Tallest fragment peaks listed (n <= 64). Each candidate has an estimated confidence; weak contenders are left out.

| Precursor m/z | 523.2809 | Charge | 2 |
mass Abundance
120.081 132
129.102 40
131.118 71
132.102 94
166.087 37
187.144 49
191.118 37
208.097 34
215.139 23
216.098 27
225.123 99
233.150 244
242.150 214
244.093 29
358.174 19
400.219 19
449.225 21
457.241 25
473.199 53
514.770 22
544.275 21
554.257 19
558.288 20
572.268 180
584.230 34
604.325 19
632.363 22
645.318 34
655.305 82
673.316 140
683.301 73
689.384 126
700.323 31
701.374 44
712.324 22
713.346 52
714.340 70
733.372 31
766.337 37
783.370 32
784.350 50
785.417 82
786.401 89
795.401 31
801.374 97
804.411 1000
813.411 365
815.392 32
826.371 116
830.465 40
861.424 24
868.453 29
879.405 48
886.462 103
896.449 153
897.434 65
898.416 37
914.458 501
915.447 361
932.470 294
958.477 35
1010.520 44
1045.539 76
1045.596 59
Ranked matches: {"IQDGKGDVTI": "99%"}
Matched intensity: 67% | Backbone bonds with an ion: 7 of 9 | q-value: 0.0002 | Protein: T-complex protein 1 subunit delta (CCT4, P50991) | Neutral mass: 1044.547 Da
Marked peaks: {"y1": 132.102, "y2-H2O": 215.139, "int. QD-CO": 216.098, "b2-NH3": 225.123, "y2": 233.150, "b2": 242.150, "int. QD": 244.093, "int. DGKG": 358.174, "int. KGDV": 400.219, "b9-NH3²⁺": 449.225, "parent-NH3²⁺": 514.770, "y6": 632.363, "y7": 689.384, "b7": 714.340, "a8": 785.417, "y8-H2O": 786.401, "b8-H2O": 795.401, "y8": 804.411, "b8": 813.411, "a9": 886.462, "b9-H2O": 896.449, "b9-NH3": 897.434, "b9": 914.458, "y9-NH3": 915.447, "y9": 932.470}

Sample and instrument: The biological source of the sample is Homo sapiens. Sample details: material: primary tumor tissue (colon); clinical group: gastrointestinal stromal tumor; extract: HLA class I peptides (W6/32 immunoprecipitation). Digestion: none; peptides measured without protease treatment. Source instrument: Orbitrap Ascend.